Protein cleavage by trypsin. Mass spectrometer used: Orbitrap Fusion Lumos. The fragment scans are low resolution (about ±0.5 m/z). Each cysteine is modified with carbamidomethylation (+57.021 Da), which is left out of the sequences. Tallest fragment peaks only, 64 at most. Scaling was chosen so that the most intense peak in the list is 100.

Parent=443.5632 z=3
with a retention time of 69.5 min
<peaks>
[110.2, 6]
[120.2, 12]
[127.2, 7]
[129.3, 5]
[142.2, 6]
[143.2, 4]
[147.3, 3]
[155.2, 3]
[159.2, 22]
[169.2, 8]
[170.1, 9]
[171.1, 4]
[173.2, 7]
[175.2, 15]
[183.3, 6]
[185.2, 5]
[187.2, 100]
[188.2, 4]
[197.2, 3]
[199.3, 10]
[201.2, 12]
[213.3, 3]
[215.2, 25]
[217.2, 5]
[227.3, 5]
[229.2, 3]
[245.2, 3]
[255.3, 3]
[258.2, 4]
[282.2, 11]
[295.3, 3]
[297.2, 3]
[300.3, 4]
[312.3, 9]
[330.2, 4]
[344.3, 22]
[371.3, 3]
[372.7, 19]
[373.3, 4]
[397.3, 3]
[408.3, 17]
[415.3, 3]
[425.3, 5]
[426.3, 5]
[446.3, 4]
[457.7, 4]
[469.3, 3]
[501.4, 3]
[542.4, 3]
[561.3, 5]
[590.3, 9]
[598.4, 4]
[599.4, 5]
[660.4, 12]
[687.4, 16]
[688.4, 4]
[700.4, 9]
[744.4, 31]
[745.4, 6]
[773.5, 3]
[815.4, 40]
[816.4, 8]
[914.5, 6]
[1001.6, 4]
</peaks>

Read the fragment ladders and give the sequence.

Since the precursor at m/z 443.5632 has charge 3+, its neutral mass is 1327.668 Da.

Series: y; read from: C-terminus; start: water plus a proton (19.018):
y1 175.2: +156.2 = R
y2 312.3: +137.1 = H
y4 590.3: +278.0 = a gap that may be D + Y, or F + M, or M + M(+15.99) (this step gives no order)
y5 687.4: +97.1 = P
y6 744.4: +57.0 = G
y7 815.4: +71.0 = A
y8 914.5: +99.1 = V
y9 1001.6: +87.1 = S
From the end of the y ladder to the whole peptide (MH+): 327.1 = a gap, not read here

From the N-terminus, the b series, with one proton (1.007) as its origin:
b2 215.2: +214.2 = a gap that may be D + V, or L/I + T (this step gives no order)
b4 415.3: +200.1 = a gap that may be A + E, or L/I + S, or T + V (this step gives no order)

Between the cleavages of b 215.2 and y 1001.6, by the precursor mass: 112.9 = L/I

Together the steps give <214.2>LSVAGP<278.0>HR, with each open stretch written as its mass. L stands for leucine or isoleucine, which have the same mass.

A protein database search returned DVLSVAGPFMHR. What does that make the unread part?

The gap of 214.2 is DV, calculated 214.095.
The gap of 278.0 is FM, calculated 278.109.
Total: 1327.671 Da calculated, 1327.668 Da from the precursor.

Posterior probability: 0.99
Peak labels: 175.2 -> y1, 312.3 -> y2, 590.3 -> y4, 687.4 -> y5, 344.3 -> y5++, 744.4 -> y6, 372.7 -> y6++, 815.4 -> y7, 408.3 -> y7++, 914.5 -> y8, 457.7 -> y8++, 1001.6 -> y9, 501.4 -> y9++, 215.2 -> b2, 415.3 -> b4, 197.2 -> b2-H2O, 397.3 -> b4-H2O, 187.2 -> a2, 300.3 -> a3, 110.2 -> imm(H), 120.2 -> imm(F), 688.4 -> y5 13C, 745.4 -> y6 13C, 816.4 -> y7 13C